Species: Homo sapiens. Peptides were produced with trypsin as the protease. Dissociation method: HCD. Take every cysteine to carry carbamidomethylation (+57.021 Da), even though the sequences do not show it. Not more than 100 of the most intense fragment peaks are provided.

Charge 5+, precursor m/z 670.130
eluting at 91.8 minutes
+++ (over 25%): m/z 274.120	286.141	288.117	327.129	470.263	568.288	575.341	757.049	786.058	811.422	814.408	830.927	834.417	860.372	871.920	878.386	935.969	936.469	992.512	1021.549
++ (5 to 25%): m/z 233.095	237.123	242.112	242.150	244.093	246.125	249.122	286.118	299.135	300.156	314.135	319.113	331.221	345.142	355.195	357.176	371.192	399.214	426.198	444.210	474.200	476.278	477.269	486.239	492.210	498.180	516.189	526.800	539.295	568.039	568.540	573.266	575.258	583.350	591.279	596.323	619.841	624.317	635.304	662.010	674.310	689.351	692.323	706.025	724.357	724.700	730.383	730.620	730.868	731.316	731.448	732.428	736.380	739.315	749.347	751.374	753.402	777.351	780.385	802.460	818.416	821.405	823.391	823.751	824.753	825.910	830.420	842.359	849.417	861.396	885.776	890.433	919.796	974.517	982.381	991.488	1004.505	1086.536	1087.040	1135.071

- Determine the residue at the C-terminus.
  That is arginine (R).

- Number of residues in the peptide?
  Length: 31 residues.

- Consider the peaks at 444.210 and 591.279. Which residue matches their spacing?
  The residue mass of phenylalanine (F) is 147.068, which matches the gap of 147.069.

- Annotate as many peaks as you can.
  331.221 y2; 371.192 y6++; 477.269 y8++; 526.800 y9++; 619.841 y10++; 814.408 y14++; 871.920 y15++; 935.969 y16++; 624.317 y16+++; 992.512 y17++; 662.010 y17+++; 1086.536 y19++; 724.700 y19+++; 1135.071 y20++; 757.049 y20+++; 786.058 y21+++; 823.751 y22+++; 885.776 y24+++; 444.210 b5; 591.279 b6; 692.323 b7; 749.347 b8; 878.386 b9; 724.357 y6-NH3; 426.198 b5-H2O; 573.266 b6-H2O; 674.310 b7-H2O; 860.372 b9-H2O; 242.112 internal SPG; 244.093 internal N(+0.98)GA; 288.117 internal TGE; 300.156 internal GEI; 345.142 internal TN(+0.98)GA; 355.195 internal ISPG; 936.469 y16++ isotope; 1087.040 y19++ isotope

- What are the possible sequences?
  {"VTN(+0.98)GAFTGEISPGMIKDCGATWVVLGHSERR": "very strong, 99%"}

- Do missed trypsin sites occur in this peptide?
  The enzyme failed to cut after K16 and R30, giving a count of 2.

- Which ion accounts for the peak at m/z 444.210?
  At m/z 444.210 the ion is b5, which denotes the first 5 residues (VTNGA), charge 1+.

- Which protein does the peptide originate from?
  Triosephosphate isomerase (TPI1, P60174), residues 70 to 100.

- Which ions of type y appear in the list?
  y2, y6, y8, y9, y10, y14, y15, y16, y17, y19, y20, y21, y22 and y24.